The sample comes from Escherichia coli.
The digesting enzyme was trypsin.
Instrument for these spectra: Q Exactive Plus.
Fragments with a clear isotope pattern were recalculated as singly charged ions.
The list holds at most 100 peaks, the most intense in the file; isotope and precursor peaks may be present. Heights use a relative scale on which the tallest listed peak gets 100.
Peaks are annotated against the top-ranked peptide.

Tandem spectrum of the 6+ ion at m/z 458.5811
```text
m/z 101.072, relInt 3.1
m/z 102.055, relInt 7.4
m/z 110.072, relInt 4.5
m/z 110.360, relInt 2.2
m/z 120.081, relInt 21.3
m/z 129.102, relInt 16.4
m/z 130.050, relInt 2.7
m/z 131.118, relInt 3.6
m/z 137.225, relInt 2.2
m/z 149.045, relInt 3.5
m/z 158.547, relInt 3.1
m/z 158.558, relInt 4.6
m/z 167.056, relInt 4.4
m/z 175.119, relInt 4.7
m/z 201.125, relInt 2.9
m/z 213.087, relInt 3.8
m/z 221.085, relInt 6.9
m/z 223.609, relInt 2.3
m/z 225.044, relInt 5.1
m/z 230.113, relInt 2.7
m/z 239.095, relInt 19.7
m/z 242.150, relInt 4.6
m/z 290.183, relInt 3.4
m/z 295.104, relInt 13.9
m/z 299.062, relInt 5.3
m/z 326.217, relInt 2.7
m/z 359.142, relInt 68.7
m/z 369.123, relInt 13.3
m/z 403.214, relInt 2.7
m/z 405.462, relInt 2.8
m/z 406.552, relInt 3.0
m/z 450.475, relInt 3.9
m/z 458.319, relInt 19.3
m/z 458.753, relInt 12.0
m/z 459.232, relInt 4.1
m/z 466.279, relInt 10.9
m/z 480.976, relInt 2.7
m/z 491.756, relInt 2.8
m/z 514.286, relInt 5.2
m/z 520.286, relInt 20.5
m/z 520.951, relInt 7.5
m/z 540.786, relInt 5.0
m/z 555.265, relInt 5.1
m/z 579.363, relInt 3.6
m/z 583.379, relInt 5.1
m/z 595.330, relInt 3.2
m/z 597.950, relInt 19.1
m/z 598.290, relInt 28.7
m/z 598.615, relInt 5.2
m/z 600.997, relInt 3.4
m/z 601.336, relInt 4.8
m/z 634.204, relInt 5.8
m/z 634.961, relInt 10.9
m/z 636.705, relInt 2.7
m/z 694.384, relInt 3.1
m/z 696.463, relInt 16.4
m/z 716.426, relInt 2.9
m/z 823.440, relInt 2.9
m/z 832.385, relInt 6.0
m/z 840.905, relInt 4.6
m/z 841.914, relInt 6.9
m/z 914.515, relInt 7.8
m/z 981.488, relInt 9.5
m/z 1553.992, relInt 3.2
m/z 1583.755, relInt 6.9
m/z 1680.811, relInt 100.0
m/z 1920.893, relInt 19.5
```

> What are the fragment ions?
101.07,imm Q
102.06,imm E
110.07,imm H
175.12,y1
290.18,y4++
403.21,y6-H2O++
406.55,y10+++
466.28,y3
540.79,y9++
579.36,y4
694.38,y5
696.46,b6
823.44,y6
832.39,y14-NH3++
840.91,y14++
981.49,y8
1583.76,y13
1680.81,y14
1920.89,y16-NH3

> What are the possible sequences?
{"LKILEVLQEPDNHHVSAEDLYKR": 0.99}

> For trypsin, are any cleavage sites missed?
The enzyme failed to cut after K2 and K22, giving a count of 2.

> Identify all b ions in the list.
b6.